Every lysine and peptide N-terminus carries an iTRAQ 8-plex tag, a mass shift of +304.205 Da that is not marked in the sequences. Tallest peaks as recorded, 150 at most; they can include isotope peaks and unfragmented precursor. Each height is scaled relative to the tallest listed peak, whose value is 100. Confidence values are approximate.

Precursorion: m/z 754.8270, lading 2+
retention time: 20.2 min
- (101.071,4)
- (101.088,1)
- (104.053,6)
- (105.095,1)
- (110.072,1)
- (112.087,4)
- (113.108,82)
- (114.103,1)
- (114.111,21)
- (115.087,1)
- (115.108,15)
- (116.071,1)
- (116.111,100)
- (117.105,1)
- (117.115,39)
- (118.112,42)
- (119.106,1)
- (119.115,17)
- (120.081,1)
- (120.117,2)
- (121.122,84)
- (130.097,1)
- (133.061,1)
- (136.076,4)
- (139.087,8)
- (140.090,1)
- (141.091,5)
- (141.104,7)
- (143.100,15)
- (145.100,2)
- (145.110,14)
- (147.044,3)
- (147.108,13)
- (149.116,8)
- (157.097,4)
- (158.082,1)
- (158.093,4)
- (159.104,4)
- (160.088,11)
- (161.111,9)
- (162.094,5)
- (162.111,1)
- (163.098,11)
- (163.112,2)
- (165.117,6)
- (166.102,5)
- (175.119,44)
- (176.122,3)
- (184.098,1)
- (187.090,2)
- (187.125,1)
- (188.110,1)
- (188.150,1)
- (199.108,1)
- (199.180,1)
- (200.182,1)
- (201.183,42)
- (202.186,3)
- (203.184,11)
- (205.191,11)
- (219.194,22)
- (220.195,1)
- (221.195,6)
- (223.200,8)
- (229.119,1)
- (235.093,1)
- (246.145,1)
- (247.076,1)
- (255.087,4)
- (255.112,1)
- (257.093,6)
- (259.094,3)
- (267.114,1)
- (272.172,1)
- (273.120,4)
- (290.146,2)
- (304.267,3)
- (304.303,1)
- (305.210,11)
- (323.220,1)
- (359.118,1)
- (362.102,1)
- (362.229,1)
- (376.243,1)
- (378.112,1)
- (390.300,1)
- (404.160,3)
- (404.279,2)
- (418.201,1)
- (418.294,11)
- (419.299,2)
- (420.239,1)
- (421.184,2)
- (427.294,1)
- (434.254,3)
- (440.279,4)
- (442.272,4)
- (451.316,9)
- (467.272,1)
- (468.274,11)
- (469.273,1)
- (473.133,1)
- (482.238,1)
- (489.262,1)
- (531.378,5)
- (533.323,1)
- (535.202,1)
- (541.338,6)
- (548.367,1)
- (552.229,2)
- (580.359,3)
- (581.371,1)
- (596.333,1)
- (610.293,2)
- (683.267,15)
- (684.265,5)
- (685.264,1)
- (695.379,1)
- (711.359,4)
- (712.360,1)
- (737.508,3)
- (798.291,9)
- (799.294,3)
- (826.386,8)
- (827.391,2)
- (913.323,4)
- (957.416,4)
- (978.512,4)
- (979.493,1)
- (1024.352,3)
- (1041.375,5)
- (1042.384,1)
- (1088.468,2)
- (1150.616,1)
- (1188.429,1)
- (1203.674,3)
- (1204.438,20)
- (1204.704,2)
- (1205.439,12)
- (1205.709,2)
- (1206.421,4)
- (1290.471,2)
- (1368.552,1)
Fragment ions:
175.12  y1
290.15  y2
421.18  y3
552.23  y4
683.27  y5
798.29  y6
913.32  y7
1041.38  y8
468.27  b1
596.33  b2
711.36  b3
826.39  b4
957.42  b5
1088.47  b6
158.09  y1-NH3
273.12  y2-NH3
404.16  y3-NH3
535.20  y4-NH3
1024.35  y8-NH3
440.28  a1
359.12  int. QDD
362.10  int. DDM
378.11  int. DMM
101.07  immonium Q
104.05  immonium M
112.09  immonium R-NH3
136.08  immonium Y
305.21  whole tag
113.11  reporter
114.10  reporter
114.11  reporter
115.11  reporter
116.11  reporter
117.11  reporter
117.12  reporter
118.11  reporter
119.11  reporter
119.12  reporter
120.12  reporter
121.12  reporter
176.12  y1 isotope
469.27  b1 isotope
684.27  y5 isotope
685.26  y5 2nd isotope
712.36  b3 isotope
799.29  y6 isotope
827.39  b4 isotope
1042.38  y8 isotope
Putative peptide: YQDDMMMDR, near certain
Calculated monoisotopic mass: 1507.6412 Da; Backbone bonds with an ion: 8 of 8; From protein: Scaffold attachment factor B (A0A3Q1H1Z1); Position in protein: 697-705; Protein's organism: Acanthochromis polyacanthus

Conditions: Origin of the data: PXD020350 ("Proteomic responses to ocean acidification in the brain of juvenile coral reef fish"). Material from Acanthochromis polyacanthus was analysed. Recorded for this sample: material: whole brain; time: juvenile, 5 weeks old; extract: protein, tryptic peptides, SCX fractionated; mixed channels: control and elevated CO2 (short-term, long-term, inter-generational) for sensitive and tolerant parental phenotypes. Digest: trypsin. The mass spectrometer was Q Exactive HF.